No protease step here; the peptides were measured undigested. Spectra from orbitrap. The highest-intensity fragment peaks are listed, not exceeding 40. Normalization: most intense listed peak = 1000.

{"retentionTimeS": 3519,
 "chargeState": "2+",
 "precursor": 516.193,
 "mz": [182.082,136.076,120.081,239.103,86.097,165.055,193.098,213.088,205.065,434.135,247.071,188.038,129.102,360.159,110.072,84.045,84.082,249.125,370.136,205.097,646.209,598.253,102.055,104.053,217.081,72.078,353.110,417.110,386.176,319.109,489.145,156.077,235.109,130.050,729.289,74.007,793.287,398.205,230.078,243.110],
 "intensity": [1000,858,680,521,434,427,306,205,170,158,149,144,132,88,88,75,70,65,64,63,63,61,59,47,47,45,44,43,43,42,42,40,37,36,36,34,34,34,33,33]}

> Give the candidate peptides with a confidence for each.
GM(ox)NDPDFGY [99%]

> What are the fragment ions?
{"y1": 182.08, "Y immonium": 136.08, "F immonium": 120.08, "y2": 239.10, "int(DP)": 213.09, "b2": 205.07, "b4": 434.14, "int(PDF)": 360.16, "b4-CH4SO": 370.14, "int(FG)": 205.10, "y5": 598.25, "M immonium": 104.05, "b4-NH3": 417.11, "y3": 386.18, "b3": 319.11, "b7-CH4SO": 729.29, "b7": 793.29, "int(ND)": 230.08}

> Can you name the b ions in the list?
b2, b3, b4 and b7.

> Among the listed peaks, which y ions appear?
y1, y2, y3 and y5.

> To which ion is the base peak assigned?
The peak at m/z 182.082 is the ion y1, which here means the last residue (Y), charge 1+.